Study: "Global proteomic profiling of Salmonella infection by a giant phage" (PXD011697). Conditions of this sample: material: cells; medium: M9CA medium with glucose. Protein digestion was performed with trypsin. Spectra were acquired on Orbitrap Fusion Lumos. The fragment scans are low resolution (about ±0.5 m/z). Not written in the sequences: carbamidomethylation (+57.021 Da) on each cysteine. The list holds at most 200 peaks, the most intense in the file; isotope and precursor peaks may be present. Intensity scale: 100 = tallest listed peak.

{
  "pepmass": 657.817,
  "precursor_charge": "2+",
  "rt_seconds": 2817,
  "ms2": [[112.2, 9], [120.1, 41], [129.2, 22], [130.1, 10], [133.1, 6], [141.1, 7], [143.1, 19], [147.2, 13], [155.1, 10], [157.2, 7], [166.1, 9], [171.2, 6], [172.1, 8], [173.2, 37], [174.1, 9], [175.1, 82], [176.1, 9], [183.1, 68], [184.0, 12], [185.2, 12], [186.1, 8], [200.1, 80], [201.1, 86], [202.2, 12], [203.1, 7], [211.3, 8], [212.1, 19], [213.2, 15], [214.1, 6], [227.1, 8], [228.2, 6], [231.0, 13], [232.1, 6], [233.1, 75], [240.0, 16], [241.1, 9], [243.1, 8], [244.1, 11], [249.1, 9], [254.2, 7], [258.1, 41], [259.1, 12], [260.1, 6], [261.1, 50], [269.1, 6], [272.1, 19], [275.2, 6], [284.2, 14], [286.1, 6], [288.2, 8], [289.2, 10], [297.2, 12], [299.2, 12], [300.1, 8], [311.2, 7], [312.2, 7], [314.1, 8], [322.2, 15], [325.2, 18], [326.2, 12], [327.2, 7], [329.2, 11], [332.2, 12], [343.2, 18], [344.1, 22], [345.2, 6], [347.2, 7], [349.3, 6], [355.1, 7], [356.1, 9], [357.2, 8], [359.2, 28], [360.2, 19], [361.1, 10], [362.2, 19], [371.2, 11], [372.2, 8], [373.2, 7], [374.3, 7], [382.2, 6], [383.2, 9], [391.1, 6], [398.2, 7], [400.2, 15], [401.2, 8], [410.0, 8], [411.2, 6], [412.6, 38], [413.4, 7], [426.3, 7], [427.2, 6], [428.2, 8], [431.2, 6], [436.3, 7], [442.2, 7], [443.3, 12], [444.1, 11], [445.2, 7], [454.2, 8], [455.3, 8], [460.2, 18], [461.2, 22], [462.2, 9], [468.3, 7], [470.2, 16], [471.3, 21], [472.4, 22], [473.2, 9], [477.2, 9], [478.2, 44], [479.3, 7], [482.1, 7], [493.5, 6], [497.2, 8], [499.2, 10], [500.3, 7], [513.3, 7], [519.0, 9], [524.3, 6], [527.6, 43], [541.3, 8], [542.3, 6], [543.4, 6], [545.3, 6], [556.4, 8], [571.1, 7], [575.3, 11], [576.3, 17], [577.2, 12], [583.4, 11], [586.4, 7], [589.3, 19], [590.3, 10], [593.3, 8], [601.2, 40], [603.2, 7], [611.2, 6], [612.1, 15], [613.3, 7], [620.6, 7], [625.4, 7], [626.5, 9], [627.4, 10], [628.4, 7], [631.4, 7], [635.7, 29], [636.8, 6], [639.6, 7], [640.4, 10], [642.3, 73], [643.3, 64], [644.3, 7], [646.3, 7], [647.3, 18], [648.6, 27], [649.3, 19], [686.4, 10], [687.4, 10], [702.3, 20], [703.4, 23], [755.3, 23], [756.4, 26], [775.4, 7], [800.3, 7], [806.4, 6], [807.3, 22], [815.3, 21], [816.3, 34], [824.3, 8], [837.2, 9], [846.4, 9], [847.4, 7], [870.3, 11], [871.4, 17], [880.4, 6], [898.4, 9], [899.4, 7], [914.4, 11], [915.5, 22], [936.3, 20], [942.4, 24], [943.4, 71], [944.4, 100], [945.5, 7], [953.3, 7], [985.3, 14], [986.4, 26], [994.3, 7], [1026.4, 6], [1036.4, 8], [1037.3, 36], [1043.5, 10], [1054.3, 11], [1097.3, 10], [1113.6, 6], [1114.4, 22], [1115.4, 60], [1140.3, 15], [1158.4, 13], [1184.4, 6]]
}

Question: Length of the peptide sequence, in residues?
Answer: Length: 10 residues.

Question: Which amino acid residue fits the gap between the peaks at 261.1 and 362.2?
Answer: A difference of 101.1 is observed; it matches threonine (T), residue mass 101.0.

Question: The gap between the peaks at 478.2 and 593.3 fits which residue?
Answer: The gap is 115.1, which matches aspartate (D), residue mass 115.0.

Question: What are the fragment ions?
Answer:
y1	175.1
y3	478.2
y4	593.3
y6	824.3
y6^2	412.6
y8	1054.3
y8^2	527.6
y9^2	601.2
b2	261.1
b3	362.2
b7	837.2
b9	1140.3
y2-NH3	314.1
y3-H2O	460.2
y5-H2O	646.3
y6-H2O	806.4
y8-H2O	1036.4
b2-H2O	243.1
b3-H2O	344.1
a2	233.1
Imm-F	120.1
y3 13C	479.3

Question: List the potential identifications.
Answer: LFTECADFRR (prob. 99%)

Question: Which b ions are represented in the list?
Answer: b2, b3, b7 and b9.

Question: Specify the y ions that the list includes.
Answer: y1, y3, y4, y6, y8 and y9.